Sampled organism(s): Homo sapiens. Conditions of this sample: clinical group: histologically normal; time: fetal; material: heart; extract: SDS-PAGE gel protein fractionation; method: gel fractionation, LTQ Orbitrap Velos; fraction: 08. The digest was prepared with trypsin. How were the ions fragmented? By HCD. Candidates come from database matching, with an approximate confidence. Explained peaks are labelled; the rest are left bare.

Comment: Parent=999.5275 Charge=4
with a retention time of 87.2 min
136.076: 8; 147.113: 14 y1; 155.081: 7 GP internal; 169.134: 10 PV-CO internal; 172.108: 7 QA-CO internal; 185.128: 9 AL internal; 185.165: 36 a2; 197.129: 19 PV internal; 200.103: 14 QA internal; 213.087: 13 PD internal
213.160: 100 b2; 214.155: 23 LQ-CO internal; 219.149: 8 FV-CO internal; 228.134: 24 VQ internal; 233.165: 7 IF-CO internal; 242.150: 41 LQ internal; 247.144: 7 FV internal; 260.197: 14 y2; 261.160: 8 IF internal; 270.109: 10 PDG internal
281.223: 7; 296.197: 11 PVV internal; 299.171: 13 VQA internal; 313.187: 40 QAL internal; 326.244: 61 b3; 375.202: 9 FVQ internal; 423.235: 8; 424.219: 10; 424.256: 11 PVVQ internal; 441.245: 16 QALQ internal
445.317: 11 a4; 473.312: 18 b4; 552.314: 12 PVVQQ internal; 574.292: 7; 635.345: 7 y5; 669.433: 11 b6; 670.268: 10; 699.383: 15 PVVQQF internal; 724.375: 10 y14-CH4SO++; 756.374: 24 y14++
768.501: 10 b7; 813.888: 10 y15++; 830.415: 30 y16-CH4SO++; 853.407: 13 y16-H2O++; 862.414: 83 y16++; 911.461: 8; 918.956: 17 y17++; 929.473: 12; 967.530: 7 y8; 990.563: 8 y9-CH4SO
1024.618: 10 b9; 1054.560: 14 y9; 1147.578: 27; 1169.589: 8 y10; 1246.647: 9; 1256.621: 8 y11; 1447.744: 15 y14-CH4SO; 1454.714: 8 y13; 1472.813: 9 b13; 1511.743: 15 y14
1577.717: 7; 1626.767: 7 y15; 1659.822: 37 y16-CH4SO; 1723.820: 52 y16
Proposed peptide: VLIFPVVQQFTEAFVQALQIPDGPTSDSGFKM(ox)EVLK
Probability: 0.99
PTMs: oxidation on M32; Formula: C185H288N42O54S; Theoretical neutral mass: 3994.0802 Da; Share of listed intensity explained: 90%; Backbone bonds with an ion: 19 of 35; Source protein: Importin-9 (IPO9, Q96P70); Position in protein: 235-270; Organism: Homo sapiens; Residues the ladder does not order: V1-L2, P5-V6, F10-A13, F14-Q19, P24-T25, G29-K31, M32-V34